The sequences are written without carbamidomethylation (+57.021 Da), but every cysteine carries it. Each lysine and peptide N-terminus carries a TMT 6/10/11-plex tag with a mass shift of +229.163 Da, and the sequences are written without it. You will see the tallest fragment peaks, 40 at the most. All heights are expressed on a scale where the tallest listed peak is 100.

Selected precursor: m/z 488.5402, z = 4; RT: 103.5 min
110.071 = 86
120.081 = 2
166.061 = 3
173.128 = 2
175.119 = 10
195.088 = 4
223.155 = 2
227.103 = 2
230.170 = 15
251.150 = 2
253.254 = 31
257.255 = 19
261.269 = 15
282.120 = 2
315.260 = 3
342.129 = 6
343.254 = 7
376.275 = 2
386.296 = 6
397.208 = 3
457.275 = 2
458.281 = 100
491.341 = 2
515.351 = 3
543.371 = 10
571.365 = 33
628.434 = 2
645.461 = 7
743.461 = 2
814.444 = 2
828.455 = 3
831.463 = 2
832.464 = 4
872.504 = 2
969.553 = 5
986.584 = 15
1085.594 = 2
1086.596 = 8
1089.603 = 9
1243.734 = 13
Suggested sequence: LDIHGSLPEDLKR (secure)
Formula: C81[13C]8H149N21[15N]2O25 | Theoretical neutral mass: 1950.1304 Da | Precursor mass error: +0.7 ppm | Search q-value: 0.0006 | From protein: Arachidonate 5-lipoxygenase (MGAL_10B037563, A0A8B6EVT8) | Protein positions: 429-441
Fragment annotation:
110.071 = 86 = imm H
120.081 = 2 = unassigned
166.061 = 3 = unassigned
173.128 = 2 = unassigned
175.119 = 10 = y(1)+
195.088 = 4 = internal HG
223.155 = 2 = internal IH-CO
227.103 = 2 = internal PE
230.170 = 15 = intact tag
251.150 = 2 = internal IH
253.254 = 31 = unassigned
257.255 = 19 = unassigned
261.269 = 15 = unassigned
282.120 = 2 = internal HGS
315.260 = 3 = a(1)+
342.129 = 6 = internal PED
343.254 = 7 = b(1)+
376.275 = 2 = unassigned
386.296 = 6 = unassigned
397.208 = 3 = unassigned
457.275 = 2 = unassigned
458.281 = 100 = b(2)+
491.341 = 2 = unassigned
515.351 = 3 = y(2)-NH3+
543.371 = 10 = a(3)+
571.365 = 33 = b(3)+
628.434 = 2 = y(3)-NH3+
645.461 = 7 = y(3)+
743.461 = 2 = y(4)-NH3+
814.444 = 2 = unassigned
828.455 = 3 = unassigned
831.463 = 2 = unassigned
832.464 = 4 = unassigned
872.504 = 2 = y(5)-NH3+
969.553 = 5 = y(6)-NH3+
986.584 = 15 = y(6)+
1085.594 = 2 = unassigned
1086.596 = 8 = unassigned
1089.603 = 9 = unassigned
1243.734 = 13 = unassigned

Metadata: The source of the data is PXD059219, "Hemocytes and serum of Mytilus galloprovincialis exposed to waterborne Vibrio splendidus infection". Sample from Mytilus galloprovincialis. The sample: run type: fraction series; material: hemocytes; tmt mix: 5 control and 5 Vibrio splendidus infected pools; fraction: high pH fraction 5. Protein cleavage by trypsin. Mass spectrometer: LTQ Orbitrap Elite.